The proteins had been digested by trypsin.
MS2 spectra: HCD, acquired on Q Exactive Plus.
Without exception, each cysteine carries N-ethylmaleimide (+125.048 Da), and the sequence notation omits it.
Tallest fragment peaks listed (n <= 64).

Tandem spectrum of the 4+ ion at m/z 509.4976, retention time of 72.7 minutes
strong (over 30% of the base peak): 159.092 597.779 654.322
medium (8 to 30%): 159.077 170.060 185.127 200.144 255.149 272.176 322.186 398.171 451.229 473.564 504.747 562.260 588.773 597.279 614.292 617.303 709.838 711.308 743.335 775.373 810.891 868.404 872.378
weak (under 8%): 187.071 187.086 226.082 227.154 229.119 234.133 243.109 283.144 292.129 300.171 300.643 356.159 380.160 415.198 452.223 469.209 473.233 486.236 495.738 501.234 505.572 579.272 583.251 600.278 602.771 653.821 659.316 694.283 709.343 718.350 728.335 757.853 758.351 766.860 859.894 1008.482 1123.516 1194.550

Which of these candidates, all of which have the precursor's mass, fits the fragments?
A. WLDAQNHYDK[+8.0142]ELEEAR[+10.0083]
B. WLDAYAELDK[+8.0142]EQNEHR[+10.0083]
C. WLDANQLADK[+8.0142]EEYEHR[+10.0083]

WLDANQLADK[+8.0142]EEYEHR[+10.0083] (C).

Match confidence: confident, 99%
Peaks accounted for: 185.127 is y1+, 322.186 is y2+, 451.229 is y3+, 614.292 is y4+, 743.335 is y5+, 872.378 is y6+, 1008.482 is y7+, 504.747 is y7++, 1123.516 is y8+, 562.260 is y8++, 1194.550 is y9+, 597.779 is y9++, 654.322 is y10++, 718.350 is y11++, 775.373 is y12++, 810.891 is y13++, 868.404 is y14++, 579.272 is y14+++, 300.171 is b2+, 415.198 is b3+, 486.236 is b4+, 600.278 is b5+, 728.335 is b6+, 495.738 is y7-H2O++, 588.773 is y9-H2O++, 709.343 is y11-H2O++, 709.838 is y11-NH3++, 766.860 is y12-NH3++, 859.894 is y14-NH3++, 583.251 is b5-NH3+, 711.308 is b6-NH3+, 272.176 is a2+, 159.077 is internal DA-CO, 187.071 is internal DA, 229.119 is internal LD, 243.109 is internal NQ, 452.223 is internal ADK[+8.0142]E, 159.092 is W immonium